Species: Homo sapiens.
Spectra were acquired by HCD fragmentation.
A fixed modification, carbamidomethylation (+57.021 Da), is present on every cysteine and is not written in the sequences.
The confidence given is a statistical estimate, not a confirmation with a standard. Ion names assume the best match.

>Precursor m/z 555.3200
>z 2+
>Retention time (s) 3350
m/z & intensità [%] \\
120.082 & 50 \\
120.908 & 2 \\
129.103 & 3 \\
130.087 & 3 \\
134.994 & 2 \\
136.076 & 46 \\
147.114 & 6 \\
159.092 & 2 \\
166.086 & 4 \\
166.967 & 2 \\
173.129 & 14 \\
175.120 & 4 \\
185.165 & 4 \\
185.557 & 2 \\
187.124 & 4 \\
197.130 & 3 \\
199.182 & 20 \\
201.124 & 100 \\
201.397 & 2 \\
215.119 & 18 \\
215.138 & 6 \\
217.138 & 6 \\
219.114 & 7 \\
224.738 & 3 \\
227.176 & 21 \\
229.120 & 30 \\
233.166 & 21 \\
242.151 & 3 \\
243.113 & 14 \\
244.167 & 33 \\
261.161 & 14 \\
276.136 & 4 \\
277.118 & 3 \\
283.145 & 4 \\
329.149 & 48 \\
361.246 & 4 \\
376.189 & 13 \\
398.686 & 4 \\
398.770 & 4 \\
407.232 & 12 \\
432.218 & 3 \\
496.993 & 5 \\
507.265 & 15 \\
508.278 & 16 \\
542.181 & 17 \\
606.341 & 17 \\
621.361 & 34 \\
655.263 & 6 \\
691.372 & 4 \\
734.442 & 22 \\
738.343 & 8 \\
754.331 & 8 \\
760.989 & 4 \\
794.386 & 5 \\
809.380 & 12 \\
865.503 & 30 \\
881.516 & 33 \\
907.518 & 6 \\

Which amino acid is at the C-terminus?
K, lysine.

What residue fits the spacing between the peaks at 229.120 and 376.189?
The spacing comes out at 147.069. That corresponds to phenylalanine (F), residue mass 147.068.

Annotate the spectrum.
imm F 120.082
y1-H2O 129.103
y1-NH3 130.087
imm Y 136.076
y1 147.114
internal IT-H2O 197.130
internal II-CO 199.182
a2 201.124
internal IT 215.138
internal II 227.176
b2 229.120
internal IF-CO 233.166
y2 244.167
internal IF 261.161
b3 376.189
y3 407.232
y4 508.278
y5 621.361
y6 734.442
y7 881.516

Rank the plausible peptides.
DIFIITYPK (prob. 0.99)

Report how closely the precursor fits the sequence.
Calc. m/z 555.3157, error +7.7 ppm.

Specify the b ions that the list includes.
b2 and b3.

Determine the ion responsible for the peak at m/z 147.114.
m/z 147.114 represents y1, namely the last residue (K), charge 1+.

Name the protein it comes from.
Sulfotransferase 2B1 (SULT2B1, O00204), residues 62 to 70.